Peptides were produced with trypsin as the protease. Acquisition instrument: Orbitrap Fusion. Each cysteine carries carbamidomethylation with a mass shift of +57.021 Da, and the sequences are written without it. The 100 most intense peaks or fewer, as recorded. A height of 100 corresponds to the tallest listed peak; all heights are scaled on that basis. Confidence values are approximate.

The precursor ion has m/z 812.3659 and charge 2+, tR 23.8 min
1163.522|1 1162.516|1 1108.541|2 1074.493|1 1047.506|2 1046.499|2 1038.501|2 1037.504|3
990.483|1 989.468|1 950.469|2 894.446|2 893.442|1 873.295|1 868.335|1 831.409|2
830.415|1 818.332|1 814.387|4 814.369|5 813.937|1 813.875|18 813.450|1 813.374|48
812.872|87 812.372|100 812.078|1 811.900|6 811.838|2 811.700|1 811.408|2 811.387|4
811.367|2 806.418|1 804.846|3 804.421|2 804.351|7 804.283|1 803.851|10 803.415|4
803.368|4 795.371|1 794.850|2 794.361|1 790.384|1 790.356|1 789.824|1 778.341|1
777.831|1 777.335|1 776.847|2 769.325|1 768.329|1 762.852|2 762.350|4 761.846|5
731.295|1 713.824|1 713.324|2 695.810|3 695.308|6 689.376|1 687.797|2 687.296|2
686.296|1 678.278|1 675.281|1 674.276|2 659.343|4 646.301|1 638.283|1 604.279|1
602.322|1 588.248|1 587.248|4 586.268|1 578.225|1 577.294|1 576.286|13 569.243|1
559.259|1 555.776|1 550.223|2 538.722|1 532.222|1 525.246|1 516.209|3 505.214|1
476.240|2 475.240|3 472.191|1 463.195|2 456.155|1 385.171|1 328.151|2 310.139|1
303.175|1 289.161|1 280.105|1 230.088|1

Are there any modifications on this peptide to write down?
The answer is no.

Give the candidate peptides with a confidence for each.
#1 TPEGMASGSFGPTTAGR, probability 90%

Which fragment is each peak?
303.175,y(3)
310.139,b(3)-H2O
328.151,b(3)
385.171,b(4)
516.209,b(5)
569.243,b(6)-H2O
587.248,b(6)
588.248,b(6) iso1
602.322,y(6)
659.343,y(7)
674.276,b(7)
675.281,b(7) iso1
713.324,y(15) 2+
713.824,y(15) 2+ iso1
731.295,b(8)
761.846,y(16) 2+
762.350,y(16) 2+ iso1
762.852,y(16) 2+ iso2
803.368,precursor-H2O 2+
803.851,precursor-NH3 2+
804.351,precursor-NH3 2+ iso1
804.846,precursor-NH3 2+ iso2
806.418,y(8)
812.372,precursor 2+
812.872,precursor 2+ iso1
813.374,precursor 2+ iso2
813.875,precursor 2+ iso3
818.332,b(9)
893.442,y(9)
950.469,y(10)
1037.504,y(11)
1038.501,y(11) iso1
1108.541,y(12)

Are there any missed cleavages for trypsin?
Zero missed sites.

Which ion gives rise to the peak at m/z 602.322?
What appears at m/z 602.322 is y(6), namely the last 6 residues (PTTAGR), charge 1+.

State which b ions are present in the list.
b3, b4, b5, b6, b7, b8 and b9.